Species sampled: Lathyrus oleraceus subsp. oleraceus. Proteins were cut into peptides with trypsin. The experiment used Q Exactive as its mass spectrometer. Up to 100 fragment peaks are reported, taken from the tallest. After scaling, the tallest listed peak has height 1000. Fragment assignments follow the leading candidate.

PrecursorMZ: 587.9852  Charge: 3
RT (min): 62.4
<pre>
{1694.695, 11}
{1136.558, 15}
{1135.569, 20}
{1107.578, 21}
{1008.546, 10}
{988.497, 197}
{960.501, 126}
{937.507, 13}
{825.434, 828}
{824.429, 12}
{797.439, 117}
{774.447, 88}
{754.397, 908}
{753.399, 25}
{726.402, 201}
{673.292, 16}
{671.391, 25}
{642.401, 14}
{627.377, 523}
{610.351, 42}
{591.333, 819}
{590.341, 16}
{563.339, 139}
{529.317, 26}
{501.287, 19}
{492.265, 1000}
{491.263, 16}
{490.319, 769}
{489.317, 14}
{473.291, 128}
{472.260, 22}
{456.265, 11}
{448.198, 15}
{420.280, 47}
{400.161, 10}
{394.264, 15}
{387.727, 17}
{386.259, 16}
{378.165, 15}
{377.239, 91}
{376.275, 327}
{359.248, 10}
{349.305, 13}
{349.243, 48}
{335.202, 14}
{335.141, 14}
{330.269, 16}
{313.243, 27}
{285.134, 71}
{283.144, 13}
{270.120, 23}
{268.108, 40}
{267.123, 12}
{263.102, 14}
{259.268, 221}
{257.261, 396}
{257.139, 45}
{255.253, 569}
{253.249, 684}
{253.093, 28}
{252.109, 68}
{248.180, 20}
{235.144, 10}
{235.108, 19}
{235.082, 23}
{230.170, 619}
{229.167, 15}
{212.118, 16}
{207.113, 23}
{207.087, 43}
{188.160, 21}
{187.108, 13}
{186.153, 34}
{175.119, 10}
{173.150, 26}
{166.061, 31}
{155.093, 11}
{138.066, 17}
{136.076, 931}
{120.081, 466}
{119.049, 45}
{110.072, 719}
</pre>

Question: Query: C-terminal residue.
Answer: K, that is, lysine.

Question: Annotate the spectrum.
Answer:
y1	376.275
y2	490.319
y3	627.377
y4	774.447
y4++	387.727
y5	937.507
y6	1008.546
b1	377.239
b2	492.265
b3	591.333
b4	754.397
b5	825.434
b6	988.497
b7	1135.569
y1-NH3	359.248
y2-NH3	473.291
y3-NH3	610.351
a1	349.243
a3	563.339
a4	726.402
a5	797.439
a6	960.501
a7	1107.578
int. YA-CO	207.113
int. YA	235.108
int. HN	252.109
int. FH-CO	257.139
int. FH	285.134
int. DVY	378.165
int. YFH	448.198
immonium H	110.072
immonium F	120.081
immonium Y	136.076
whole tag	230.170

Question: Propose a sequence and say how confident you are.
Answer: (tmt)-FDVYAYFHNK(tmt), near certain, 99%

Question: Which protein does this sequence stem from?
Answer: Leucine-rich repeat-containing N-terminal plant-type domain-containing protein (KIW84_032388, A0A9D5AYM3, Pisum sativum), residues 339 to 348 (other genes whose proteins hold it: 2).

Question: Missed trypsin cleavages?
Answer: Missed cleavages: none.

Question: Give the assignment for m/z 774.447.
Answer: Peak at m/z 774.447, assigned y4: the last 4 residues (FHNK), charge 1+.

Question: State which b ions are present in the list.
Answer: b1, b2, b3, b4, b5, b6 and b7.